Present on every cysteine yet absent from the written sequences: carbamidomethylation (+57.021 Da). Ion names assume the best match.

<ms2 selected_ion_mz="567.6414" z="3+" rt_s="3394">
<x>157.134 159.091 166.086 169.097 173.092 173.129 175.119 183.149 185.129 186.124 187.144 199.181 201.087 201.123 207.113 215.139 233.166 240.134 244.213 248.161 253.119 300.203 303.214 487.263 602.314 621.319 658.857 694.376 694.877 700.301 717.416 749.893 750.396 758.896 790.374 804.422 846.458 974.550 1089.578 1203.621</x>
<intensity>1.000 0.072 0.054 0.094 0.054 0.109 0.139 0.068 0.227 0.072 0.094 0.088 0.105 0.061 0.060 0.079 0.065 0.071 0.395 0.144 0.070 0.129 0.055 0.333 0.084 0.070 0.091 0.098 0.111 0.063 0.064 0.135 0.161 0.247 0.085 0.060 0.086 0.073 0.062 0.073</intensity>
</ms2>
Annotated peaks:
a2 157.134
EA-CO internal 173.092
b2 185.129
LT-CO internal 187.144
EA internal 201.087
LT internal 215.139
y2 248.161
y10++ 602.314
y11++ 658.857
y12++ 694.376
y12++ isotope 694.877
y6 717.416
y13-H2O++ 749.893
y13-H2O++ isotope 750.396
y13++ 758.896
y7 846.458
y8 974.550
y9 1089.578
y10 1203.621
Possible sequences:
  AIEALNDKEVQELTK | 99%
Chemical formula: C73H125N19O27; Theoretical neutral mass: 1699.8992 Da; Error: +1.8 ppm; Cleavages seen: 9 of 14; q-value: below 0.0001; Organism: Entamoeba histolytica; Precursor neutral mass: 1699.902 Da; Order not fixed by the main ion series: A1-I2, V10-L13, T14-K15

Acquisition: The sample was prepared from Entamoeba histolytica HM-1:IMSS. Sample details: strain: HM-1:IMSS; material: trophozoites; genotype: HA-EhRacM overexpression; treatment: DSP crosslinking; medium: BIS medium; extract: anti-HA co-immunoprecipitation eluate. Digestion was done with trypsin. The measurements were made on Orbitrap Fusion Lumos.